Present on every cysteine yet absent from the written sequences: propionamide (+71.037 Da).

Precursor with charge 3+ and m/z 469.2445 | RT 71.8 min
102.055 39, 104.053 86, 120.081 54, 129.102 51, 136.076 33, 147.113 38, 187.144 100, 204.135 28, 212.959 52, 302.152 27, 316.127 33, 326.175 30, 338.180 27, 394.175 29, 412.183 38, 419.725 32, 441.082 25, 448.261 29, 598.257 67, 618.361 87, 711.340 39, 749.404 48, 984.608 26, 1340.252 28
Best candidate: SGGNLEVMGLMLGK
Confidence: 0.90
Elemental formula: C59H104N16O19S2
Monoisotopic mass: 1404.7105 Da
Precursor error: +0.8 ppm
Precursor neutral mass: 1404.712 Da
Order taken from the database: S1-N4, L5-V7, G9-L10, M11-L12
Peaks accounted for: 147.113 = y_1 | 204.135 = y_2 | 448.261 = y_4 | 618.361 = y_6 | 749.404 = y_7 | 316.127 = b_4 | 129.102 = y_1-H2O | 412.183 = b_5-NH3 | 302.152 = int. MGL | 102.055 = imm. E | 104.053 = imm. M

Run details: The sample under study is from Bos taurus. Sample conditions: strain: German Holstein; material: kidney cortex and medulla; medium: total mixed ration, 15% crude protein. The proteins were cleaved with trypsin. The mass spectrometer used for acquisition was Q Exactive HF.